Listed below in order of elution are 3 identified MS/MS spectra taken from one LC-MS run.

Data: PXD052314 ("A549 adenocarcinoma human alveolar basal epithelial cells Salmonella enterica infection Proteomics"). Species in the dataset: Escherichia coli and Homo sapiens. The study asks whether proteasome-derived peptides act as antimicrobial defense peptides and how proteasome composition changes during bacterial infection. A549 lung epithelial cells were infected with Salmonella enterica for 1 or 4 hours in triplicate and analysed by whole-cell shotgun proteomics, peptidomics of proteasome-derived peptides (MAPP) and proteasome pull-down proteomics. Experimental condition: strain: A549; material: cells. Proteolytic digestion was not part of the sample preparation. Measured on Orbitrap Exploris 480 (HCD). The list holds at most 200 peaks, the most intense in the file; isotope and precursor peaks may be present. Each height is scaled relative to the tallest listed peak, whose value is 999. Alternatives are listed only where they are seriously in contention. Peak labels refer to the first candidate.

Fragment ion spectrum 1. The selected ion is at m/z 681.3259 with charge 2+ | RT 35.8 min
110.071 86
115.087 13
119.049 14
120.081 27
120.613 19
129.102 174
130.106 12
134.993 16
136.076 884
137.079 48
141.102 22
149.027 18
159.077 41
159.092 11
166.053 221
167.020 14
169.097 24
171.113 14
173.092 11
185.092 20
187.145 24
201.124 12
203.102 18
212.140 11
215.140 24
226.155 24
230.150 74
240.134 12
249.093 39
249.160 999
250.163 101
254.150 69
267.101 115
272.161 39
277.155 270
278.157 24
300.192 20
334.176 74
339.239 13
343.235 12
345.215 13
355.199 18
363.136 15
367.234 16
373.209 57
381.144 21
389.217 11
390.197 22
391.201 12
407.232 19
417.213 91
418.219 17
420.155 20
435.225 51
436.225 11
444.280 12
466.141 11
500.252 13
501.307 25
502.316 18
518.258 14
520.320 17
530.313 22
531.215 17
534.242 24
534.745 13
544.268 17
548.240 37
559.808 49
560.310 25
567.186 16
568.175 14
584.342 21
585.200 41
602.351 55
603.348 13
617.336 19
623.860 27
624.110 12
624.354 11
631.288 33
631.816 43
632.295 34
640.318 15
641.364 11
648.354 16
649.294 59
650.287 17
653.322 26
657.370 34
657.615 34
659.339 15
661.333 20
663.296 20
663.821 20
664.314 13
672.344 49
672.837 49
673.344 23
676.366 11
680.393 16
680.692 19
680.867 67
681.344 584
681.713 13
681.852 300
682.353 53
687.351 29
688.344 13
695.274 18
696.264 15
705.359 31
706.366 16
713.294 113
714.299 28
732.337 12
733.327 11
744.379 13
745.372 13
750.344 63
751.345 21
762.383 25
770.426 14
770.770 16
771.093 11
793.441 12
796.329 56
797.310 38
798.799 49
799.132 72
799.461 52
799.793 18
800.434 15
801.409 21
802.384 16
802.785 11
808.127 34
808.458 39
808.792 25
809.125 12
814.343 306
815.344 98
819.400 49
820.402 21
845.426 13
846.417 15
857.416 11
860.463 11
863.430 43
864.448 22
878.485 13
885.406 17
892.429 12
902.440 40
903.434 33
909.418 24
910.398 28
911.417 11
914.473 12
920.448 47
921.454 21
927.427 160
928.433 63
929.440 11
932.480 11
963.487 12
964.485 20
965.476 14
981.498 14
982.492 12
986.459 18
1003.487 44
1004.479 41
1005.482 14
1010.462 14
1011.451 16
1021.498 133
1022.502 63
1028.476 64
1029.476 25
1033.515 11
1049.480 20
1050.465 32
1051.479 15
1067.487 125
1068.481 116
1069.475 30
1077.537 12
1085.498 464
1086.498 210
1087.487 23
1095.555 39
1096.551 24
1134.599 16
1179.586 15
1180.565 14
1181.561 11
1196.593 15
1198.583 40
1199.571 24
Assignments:
- immonium Y, 136.076
- immonium Y M+1, 137.079
- internal-GT, 159.077
- y1, 166.053
- internal-LG, 171.113
- internal-TI-CO, 187.145
- y2-CH4SO, 203.102
- internal-TK-H2O, 212.140
- internal-TI, 215.140
- internal-TK, 230.150
- y2-H2O, 249.093
- a2, 249.160
- a2 M+1, 250.163
- internal-LGT-H2O, 254.150
- y2, 267.101
- internal-LGT, 272.161
- b2, 277.155
- b2 M+1, 278.157
- b3, 334.176
- internal-ITK, 343.235
- y3-H2O, 363.136
- internal-GTIT, 373.209
- y3, 381.144
- a4, 407.232
- b4-H2O, 417.213
- b4-H2O M+1, 418.219
- y4-CH4SO, 420.155
- b4, 435.225
- b4 M+1, 436.225
- internal-TITK, 444.280
- y4-H2O, 466.141
- y10-H2O^2+, 534.242
- y10-H2O^2+ M+1, 534.745
- y5-H2O, 567.186
- y5-NH3, 568.175
- y5, 585.200
- y6-CH4SO, 649.294
- y6-NH3, 696.264
- y6, 713.294
- y6 M+1, 714.299
- y7-CH4SO, 750.344
- y7-CH4SO M+1, 751.345
- y7-H2O, 796.329
- y7-NH3, 797.310
- y7, 814.343
- y7 M+1, 815.344
- y8-CH4SO, 863.430
- y8-H2O, 909.418
- y8-NH3, 910.398
- y8, 927.427
- y8 M+1, 928.433
- y8 M+2, 929.440
- b9-NH3, 964.485
- y9-H2O, 1010.462
- y9-NH3, 1011.451
- y10-CH4SO, 1021.498
- y10-CH4SO M+1, 1022.502
- y9, 1028.476
- y9 M+1, 1029.476
- y10-H2O, 1067.487
- y10-H2O M+1, 1068.481
- y10-H2O M+2, 1069.475
- b10-H2O, 1077.537
- y10, 1085.498
- y10 M+1, 1086.498
- b10, 1095.555
- b10 M+1, 1096.551
- y11-H2O, 1180.565
- y11-H2O M+1, 1181.561
- b11, 1196.593
- y11, 1198.583
Match: YLGTITKTCNTM[+15.9949]
Conf.: 99%
Elemental formula: C57H96N14O20S2
Error: +0.4 ppm
Explained intensity: 61%
Neutral mass: 1360.637 Da

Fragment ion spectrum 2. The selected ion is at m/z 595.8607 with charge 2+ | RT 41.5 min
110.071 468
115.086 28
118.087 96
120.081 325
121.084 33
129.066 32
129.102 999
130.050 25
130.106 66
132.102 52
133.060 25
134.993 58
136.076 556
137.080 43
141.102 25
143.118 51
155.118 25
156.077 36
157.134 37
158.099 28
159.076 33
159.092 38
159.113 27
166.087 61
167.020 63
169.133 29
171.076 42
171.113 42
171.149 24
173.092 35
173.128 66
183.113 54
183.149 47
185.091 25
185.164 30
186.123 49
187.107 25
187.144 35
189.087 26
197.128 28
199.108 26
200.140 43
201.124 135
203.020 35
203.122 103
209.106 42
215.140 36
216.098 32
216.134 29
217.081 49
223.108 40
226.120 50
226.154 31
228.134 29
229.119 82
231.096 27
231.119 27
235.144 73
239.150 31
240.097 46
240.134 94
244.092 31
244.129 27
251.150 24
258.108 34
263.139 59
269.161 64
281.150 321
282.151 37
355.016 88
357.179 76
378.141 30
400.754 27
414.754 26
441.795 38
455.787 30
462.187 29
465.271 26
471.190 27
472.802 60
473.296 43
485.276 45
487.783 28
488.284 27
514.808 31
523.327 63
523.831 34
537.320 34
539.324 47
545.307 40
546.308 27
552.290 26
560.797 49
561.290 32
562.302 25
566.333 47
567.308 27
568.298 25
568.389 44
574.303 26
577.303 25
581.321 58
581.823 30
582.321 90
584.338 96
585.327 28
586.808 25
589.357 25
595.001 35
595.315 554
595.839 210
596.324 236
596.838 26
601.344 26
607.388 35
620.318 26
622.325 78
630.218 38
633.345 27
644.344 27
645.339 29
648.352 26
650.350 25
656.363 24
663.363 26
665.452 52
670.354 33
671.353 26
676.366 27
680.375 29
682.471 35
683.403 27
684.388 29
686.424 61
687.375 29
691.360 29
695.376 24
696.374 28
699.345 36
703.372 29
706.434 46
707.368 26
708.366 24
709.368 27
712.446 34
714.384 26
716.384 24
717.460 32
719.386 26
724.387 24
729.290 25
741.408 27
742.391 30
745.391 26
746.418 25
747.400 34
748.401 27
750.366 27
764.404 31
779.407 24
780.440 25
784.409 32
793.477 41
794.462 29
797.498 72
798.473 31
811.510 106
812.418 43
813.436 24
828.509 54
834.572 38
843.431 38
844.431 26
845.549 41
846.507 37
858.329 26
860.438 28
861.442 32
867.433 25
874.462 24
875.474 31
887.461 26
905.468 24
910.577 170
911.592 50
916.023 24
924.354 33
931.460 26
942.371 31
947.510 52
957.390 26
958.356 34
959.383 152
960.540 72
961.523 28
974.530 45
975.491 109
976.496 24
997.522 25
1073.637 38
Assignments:
- y1, 118.087
- immonium Y, 136.076
- immonium Y M+1, 137.080
- a2, 201.124
- b2, 229.119
- y2-H2O, 263.139
- y2, 281.150
- y2 M+1, 282.151
- b3, 357.179
- b8^2+, 455.787
- y8-NH3^2+, 473.296
- b4, 485.276
- b9^2+, 537.320
- y9^2+, 539.324
- b5-H2O, 566.333
- b5-NH3, 567.308
- b5, 584.338
- y5, 607.388
- b6, 712.446
- b7, 811.510
- b8, 910.577
- b9, 1073.637
Match: LDQKVKVVYV
Conf.: 99%
Elemental formula: C56H95N13O15
Error: -0.2 ppm
Explained intensity: 19%
Neutral mass: 1189.707 Da

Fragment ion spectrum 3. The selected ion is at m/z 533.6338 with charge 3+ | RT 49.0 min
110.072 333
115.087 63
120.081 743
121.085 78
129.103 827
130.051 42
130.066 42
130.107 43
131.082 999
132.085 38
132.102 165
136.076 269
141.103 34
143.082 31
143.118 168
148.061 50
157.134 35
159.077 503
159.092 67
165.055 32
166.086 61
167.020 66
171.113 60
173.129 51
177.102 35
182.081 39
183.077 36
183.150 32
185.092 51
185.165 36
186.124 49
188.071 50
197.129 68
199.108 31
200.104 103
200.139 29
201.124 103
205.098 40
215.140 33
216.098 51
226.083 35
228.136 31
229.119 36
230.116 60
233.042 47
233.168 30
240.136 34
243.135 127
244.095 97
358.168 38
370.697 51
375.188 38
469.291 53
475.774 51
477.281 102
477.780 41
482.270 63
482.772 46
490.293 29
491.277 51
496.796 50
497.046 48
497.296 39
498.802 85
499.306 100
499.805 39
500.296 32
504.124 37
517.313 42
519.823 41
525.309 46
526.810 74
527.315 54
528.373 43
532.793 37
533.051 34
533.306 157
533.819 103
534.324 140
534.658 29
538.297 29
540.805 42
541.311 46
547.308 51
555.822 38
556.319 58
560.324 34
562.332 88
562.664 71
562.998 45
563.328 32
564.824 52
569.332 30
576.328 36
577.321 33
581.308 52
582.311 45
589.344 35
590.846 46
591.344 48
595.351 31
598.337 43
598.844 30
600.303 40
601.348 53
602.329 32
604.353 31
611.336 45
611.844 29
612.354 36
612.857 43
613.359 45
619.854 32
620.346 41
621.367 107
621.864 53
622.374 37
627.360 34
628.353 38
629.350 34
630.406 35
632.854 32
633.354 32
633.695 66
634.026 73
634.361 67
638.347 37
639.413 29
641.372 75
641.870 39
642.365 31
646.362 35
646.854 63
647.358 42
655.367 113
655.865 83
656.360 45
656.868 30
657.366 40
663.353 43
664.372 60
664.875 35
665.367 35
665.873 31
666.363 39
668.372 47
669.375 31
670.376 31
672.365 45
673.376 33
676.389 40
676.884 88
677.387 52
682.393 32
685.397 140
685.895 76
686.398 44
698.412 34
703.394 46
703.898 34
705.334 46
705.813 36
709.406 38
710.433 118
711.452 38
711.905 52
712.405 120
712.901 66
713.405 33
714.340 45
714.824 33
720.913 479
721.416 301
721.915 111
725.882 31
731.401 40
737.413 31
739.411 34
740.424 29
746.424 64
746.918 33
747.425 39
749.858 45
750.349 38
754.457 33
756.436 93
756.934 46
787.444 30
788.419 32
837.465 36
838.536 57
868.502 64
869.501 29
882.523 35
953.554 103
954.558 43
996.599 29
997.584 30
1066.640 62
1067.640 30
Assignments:
- a2, 131.082
- a2 M+1, 132.085
- y1, 132.102
- b2, 159.077
- b3, 230.116
- y2-H2O, 243.135
- b4, 358.168
- y3, 375.188
- internal-AQLR, 469.291
- b9-NH3^2+, 490.293
- b9^2+, 498.802
- b9^2+ M+1, 499.306
- b9^2+ M+2, 499.805
- b10-H2O^2+, 547.308
- y9-H2O^2+, 555.822
- b10^2+, 556.319
- y9^2+, 564.824
- b11-NH3^2+, 604.353
- y10-H2O^2+, 612.354
- b11^2+, 612.857
- b11^2+ M+1, 613.359
- y10^2+, 621.367
- y10^2+ M+1, 621.864
- b6, 627.360
- y11-H2O^2+, 676.389
- y11-NH3^2+, 676.884
- y11-NH3^2+ M+1, 677.387
- y11^2+, 685.397
- y11^2+ M+1, 685.895
- y11^2+ M+2, 686.398
- y12-H2O^2+, 711.905
- y12-NH3^2+, 712.405
- y12-NH3^2+ M+1, 712.901
- y12-NH3^2+ M+2, 713.405
- y12^2+, 720.913
- y12^2+ M+1, 721.416
- y12^2+ M+2, 721.915
- b13-NH3^2+, 725.882
- y6, 731.401
- y13^2+, 756.436
- y13^2+ M+1, 756.934
- b8, 868.502
- b8 M+1, 869.501
- b9, 996.599
Match: SAAQLRIQKDINEL
Conf.: 99%
Elemental formula: C68H119N21O23
Error: +0.5 ppm
Explained intensity: 33%
Neutral mass: 1597.880 Da